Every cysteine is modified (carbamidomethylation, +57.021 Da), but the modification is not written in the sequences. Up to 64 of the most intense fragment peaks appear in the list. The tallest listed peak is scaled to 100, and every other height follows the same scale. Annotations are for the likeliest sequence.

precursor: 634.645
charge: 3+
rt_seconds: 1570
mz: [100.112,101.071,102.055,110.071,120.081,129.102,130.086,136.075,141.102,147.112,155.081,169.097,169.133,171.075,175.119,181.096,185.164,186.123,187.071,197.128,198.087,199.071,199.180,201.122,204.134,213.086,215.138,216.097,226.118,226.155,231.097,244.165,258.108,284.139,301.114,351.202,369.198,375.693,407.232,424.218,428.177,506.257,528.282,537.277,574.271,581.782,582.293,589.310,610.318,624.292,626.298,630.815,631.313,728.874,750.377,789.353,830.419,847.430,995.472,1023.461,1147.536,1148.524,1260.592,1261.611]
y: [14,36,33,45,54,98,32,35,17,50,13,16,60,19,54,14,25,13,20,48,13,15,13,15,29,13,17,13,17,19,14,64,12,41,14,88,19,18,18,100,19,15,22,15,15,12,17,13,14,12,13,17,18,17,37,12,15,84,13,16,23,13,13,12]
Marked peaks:
175.119 → y1 +R
369.198 → y3 +GH
506.257 → y4 +H
750.377 → y6 +PF
375.693 → y6²⁺
847.430 → y7 +P
424.218 → y7²⁺
1147.536 → y11
574.271 → y11²⁺
630.815 → y12²⁺ +L
728.874 → y14²⁺ +PV
216.097 → b2 +QS
198.087 → b2-H2O
199.071 → b2-NH3
428.177 → b4-H2O
624.292 → b6-H2O
101.071 → a1
301.114 → int GGGE
102.055 → imm. E
110.071 → imm. H
120.081 → imm. F
631.313 → y12²⁺ M+1
Likeliest peptide: QSTEPVLGGGEPPFHGHR
ID confidence: very strong
Formula: C83H124N26O26
Calculated monoisotopic mass: 1900.9180 Da
Intensity explained: 39%
Cleavages seen: 9 of 17
Taxon: Homo sapiens
Measured neutral mass: 1900.913 Da
Order not fixed by the main ion series: Q1-S2, T3-E4, P5-V6, G8-E11, P13-F14, G16-H17

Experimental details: Source species: Homo sapiens. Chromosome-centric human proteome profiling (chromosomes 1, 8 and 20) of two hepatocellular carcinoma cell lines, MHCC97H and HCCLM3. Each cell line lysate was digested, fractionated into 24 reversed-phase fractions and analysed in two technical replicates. The sample: run type: fraction series; strain: MHCC97H; material: cells; health: hepatocellular carcinoma; method: Q Exactive, data-dependent LC-MS/MS. Spectra were acquired by HCD fragmentation.